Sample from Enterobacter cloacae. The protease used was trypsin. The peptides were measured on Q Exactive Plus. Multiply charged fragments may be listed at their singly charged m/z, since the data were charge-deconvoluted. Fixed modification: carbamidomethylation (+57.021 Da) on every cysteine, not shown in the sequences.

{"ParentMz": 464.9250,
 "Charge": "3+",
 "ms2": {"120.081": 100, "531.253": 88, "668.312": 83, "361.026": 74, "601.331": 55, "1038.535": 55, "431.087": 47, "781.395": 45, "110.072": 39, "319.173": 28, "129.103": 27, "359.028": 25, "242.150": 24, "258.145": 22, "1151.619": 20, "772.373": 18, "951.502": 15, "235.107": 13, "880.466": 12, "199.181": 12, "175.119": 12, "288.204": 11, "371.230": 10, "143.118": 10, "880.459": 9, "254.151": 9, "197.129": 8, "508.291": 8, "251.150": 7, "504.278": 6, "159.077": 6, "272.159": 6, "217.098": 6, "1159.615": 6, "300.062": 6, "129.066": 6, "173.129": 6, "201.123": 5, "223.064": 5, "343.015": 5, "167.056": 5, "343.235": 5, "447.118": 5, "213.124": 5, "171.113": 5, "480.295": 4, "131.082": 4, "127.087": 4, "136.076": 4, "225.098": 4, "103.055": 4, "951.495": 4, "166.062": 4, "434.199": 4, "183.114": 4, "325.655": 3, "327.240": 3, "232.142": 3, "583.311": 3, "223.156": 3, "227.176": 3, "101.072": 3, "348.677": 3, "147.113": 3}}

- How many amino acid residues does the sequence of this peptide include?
  The peptide has 14 residues.

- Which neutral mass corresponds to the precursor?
  The calculation (m/z − 1.00728) × 3 returns 1391.753 Da.

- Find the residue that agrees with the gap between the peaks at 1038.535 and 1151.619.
  Delta = 113.084; match: leucine or isoleucine (L/I) (residue mass 113.084).

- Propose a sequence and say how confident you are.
  AGLLSAVIHPDGSR
Assignment confidence: 99%
Lower-ranked matches: none in contention

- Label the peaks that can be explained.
  175.119 = y1 | 319.173 = y3 | 434.199 = y4 | 531.253 = y5 | 668.312 = y6 | 781.395 = y7 | 880.466 = y8 | 951.502 = y9 | 1038.535 = y10 | 1151.619 = y11 | 129.066 = b2 | 242.150 = b3 | 325.655 = y6-H2O 2+ | 101.072 = a2 | 131.082 = internal SA-CO | 143.118 = internal GL-CO | 159.077 = internal SA | 171.113 = internal GL | 173.129 = internal LS-CO | 183.114 = internal LS-H2O | 199.181 = internal LL-CO | 201.123 = internal LS | 223.156 = internal IH-CO | 227.176 = internal LL | 251.150 = internal IH | 254.151 = internal LSA-H2O | 258.145 = internal SAV | 272.159 = internal LSA | 371.230 = internal GLLS | 110.072 = imm. H